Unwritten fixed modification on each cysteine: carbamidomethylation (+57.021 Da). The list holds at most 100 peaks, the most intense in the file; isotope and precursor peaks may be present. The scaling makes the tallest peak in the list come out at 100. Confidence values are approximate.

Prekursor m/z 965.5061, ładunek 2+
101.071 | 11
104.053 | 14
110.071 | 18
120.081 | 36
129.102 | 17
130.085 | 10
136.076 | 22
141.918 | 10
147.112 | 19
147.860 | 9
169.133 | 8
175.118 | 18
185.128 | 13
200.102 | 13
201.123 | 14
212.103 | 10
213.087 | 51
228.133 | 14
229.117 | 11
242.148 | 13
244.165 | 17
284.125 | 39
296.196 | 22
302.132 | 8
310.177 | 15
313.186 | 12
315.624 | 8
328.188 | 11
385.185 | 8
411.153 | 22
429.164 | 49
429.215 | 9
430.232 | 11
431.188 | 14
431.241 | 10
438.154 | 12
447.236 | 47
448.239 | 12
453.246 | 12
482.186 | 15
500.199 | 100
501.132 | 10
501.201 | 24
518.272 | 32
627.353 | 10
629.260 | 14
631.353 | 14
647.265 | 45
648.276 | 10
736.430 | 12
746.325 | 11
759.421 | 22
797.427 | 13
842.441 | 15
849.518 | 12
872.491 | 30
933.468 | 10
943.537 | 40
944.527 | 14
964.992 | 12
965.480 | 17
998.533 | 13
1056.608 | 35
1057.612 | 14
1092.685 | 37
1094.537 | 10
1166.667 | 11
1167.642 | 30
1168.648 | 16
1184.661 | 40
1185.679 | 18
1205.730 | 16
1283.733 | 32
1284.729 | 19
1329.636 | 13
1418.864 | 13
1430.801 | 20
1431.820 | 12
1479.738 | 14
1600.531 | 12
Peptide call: (fo)-TSPDAFVQLALQLAHYK - probable
Mods: formylation on the N-terminus | Elemental formula: C89H136N22O26 | Precursor error: -1.0 ppm | Protein match: Carnitine O-palmitoyltransferase 1, liver isoform (CPT1A, P50416) | Residues: 564-580 | Species: Homo sapiens | Measured neutral mass: 1928.998 Da
Peaks accounted for: y1 (147.112), y2 (310.177), y3 (447.236), y4 (518.272), y5 (631.353), y6 (759.421), y7 (872.491), y8 (943.537), y9 (1056.608), y10 (1184.661), y11 (1283.733), y12 (1430.801), b4 (429.164), b5 (500.199), b6 (647.265), b7 (746.325), y1-H2O (129.102), y1-NH3 (130.085), y10-NH3 (1167.642), b4-H2O (411.153), b5-H2O (482.186), b6-H2O (629.260), int. LA (185.128), int. PD (213.087), int. VQ (228.133), int. QL (242.148), int. PDA (284.125), int. QLA (313.186), int. PDAF (431.188), Q immonium (101.071), H immonium (110.071), F immonium (120.081), Y immonium (136.076), y3 13C (448.239), b5 13C (501.201), y9 13C (1057.612), y10-NH3 13C (1168.648), y11 13C (1284.729)

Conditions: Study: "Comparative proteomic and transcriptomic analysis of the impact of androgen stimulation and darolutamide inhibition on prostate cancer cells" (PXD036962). Sample origin: Homo sapiens. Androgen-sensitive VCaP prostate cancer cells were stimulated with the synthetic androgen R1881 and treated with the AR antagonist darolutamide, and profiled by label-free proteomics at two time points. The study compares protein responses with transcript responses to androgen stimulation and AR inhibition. Recorded for this sample: strain: VCaP; material: prostate cancer cell line. The digesting enzyme was trypsin. The peptide ions were fragmented by HCD; the mass spectrometer was Q Exactive Plus.